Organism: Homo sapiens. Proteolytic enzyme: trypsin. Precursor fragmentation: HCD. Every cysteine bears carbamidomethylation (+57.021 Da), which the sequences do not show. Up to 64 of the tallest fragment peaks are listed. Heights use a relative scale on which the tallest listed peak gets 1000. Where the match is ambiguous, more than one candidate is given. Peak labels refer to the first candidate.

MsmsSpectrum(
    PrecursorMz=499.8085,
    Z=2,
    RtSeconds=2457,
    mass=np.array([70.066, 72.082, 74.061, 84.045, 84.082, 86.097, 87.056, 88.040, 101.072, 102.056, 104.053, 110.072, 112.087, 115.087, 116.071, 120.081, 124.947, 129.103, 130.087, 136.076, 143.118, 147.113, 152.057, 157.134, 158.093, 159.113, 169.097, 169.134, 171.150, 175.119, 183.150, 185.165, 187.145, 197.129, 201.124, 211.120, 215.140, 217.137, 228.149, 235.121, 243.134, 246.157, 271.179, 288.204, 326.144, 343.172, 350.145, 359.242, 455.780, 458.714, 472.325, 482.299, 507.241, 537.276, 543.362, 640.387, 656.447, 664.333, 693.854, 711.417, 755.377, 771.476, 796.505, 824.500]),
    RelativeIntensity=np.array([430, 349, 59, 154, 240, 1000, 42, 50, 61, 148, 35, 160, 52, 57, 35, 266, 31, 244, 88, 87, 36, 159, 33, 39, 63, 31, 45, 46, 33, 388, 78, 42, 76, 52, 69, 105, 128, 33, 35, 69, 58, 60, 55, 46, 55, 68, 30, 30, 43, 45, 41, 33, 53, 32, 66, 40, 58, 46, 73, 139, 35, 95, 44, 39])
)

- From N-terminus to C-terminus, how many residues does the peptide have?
  9 residues in total.

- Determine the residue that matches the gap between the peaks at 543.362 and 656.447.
  The match is leucine or isoleucine (L/I): gap 113.085, residue mass 113.084.

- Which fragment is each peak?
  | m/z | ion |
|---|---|
| 86.097 | immonium L/I |
| 88.040 | immonium D |
| 112.087 | immonium R-NH3 |
| 158.093 | y1-NH3 |
| 175.119 | y1 |
| 211.120 | b2-NH3 |
| 228.149 | b2 |
| 271.179 | y2-NH3 |
| 288.204 | y2 |
| 326.144 | b3-NH3 |
| 343.172 | b3 |
| 359.242 | y3 |
| 455.780 | y8-NH3^2 |
| 472.325 | y4 |
| 543.362 | y5 |
| 656.447 | y6 |
| 711.417 | b7 |
| 771.476 | y7 |
| 796.505 | a8 |
| 824.500 | b8 |

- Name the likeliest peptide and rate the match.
  ARDLALAIR
Conf.: very high, 99%

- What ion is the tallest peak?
  The signal at m/z 86.097 corresponds to immonium L/I, namely the immonium ion of leucine or isoleucine.

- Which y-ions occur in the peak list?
  y1, y2, y3, y4, y5, y6 and y7.

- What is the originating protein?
  Macrophage-capping protein (CAPG, P40121), residues 190 to 198.

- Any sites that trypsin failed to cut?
  Number missed: 1, directly after R2.